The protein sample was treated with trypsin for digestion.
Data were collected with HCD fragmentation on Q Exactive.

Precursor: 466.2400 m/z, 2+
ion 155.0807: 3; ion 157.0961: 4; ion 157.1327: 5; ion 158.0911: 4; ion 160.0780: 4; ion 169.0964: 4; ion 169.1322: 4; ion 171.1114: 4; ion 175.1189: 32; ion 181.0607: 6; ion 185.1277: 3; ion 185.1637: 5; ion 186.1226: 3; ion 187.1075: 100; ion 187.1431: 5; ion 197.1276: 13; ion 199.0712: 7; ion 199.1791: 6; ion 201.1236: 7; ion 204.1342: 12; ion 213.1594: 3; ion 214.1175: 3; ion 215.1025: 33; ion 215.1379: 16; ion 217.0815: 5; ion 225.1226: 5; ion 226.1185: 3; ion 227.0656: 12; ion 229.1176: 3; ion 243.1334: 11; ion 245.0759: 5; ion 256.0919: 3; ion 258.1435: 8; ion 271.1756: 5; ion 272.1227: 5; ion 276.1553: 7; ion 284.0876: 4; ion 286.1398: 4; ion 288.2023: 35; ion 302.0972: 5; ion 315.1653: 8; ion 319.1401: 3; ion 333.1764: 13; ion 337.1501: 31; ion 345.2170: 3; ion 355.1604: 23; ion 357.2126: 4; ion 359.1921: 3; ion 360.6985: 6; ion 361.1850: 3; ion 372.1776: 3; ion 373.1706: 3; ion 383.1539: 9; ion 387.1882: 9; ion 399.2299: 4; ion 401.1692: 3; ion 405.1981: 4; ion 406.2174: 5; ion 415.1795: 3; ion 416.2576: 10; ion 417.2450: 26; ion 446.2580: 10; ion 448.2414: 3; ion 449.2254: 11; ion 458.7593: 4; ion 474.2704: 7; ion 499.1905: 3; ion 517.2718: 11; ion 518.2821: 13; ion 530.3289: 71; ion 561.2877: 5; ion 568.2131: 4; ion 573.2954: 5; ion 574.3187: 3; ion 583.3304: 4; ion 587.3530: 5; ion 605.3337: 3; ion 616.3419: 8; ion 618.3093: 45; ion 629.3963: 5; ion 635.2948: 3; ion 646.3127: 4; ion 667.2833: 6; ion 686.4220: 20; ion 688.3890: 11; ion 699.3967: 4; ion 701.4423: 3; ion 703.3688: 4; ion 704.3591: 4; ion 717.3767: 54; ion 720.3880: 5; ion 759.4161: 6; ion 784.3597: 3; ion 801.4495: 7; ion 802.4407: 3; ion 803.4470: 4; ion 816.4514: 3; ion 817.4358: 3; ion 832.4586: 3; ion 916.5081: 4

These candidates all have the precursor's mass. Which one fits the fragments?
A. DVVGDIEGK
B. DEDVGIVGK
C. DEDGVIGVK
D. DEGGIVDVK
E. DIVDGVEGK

Candidate A: DVVGDIEGK. Ion types: b and y; matched: 9 for A, 3 for B, 2 for C, 3 for D and 5 for E.

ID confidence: 99%
Assignments:
204.1342 → y2
333.1764 → y3
446.2580 → y4
561.2877 → y5
618.3093 → y6
717.3767 → y7
359.1921 → y7^2+
816.4514 → y8
215.1025 → b2
186.1226 → y2-H2O
315.1653 → y3-H2O
187.1075 → a2
272.1227 → VGD internal
286.1398 → GDI internal
415.1795 → GDIE internal